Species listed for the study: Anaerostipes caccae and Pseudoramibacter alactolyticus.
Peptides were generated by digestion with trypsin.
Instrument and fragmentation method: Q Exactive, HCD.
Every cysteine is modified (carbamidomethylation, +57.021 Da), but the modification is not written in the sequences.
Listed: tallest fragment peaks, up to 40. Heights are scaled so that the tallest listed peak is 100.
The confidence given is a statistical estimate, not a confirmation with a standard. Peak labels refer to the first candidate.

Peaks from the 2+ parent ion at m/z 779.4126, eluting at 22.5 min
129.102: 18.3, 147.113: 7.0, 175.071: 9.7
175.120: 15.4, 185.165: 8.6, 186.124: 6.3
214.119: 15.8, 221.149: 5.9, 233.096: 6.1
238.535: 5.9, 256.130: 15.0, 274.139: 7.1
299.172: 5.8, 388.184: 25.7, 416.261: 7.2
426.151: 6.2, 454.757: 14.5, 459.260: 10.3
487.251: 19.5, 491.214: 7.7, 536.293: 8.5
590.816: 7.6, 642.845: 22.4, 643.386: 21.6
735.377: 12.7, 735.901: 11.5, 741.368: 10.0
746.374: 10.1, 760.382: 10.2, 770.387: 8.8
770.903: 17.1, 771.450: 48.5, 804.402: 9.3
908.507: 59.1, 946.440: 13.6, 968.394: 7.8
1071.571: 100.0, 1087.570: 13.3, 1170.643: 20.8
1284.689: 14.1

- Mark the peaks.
  175.120 y1, 416.261 y3, 643.386 y5, 771.450 y6, 908.507 y7, 454.757 y7²⁺, 1071.571 y8, 536.293 y8²⁺, 1170.643 y9, 1284.689 y10, 642.845 y10²⁺, 735.901 y12²⁺, 175.071 b2, 274.139 b3, 388.184 b4, 487.251 b5, 256.130 b3-H2O, 459.260 a5, 770.903 precursor-NH3²⁺, 186.124 internal VN-CO, 214.119 internal VN

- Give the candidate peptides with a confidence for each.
  SSVNVYHQNIQIR
Confidence in the match: almost certain, 99%

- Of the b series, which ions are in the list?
  b2, b3, b4 and b5.

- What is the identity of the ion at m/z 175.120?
  The peak at m/z 175.120 belongs to y1, i.e. the last residue (R), charge 1+.

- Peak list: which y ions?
  y1, y3, y5, y6, y7, y8, y9, y10 and y12.

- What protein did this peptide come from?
  Right handed beta helix domain-containing protein (ANACAC_02641, B0MGD0, Anaerostipes caccae), residues 263 to 275.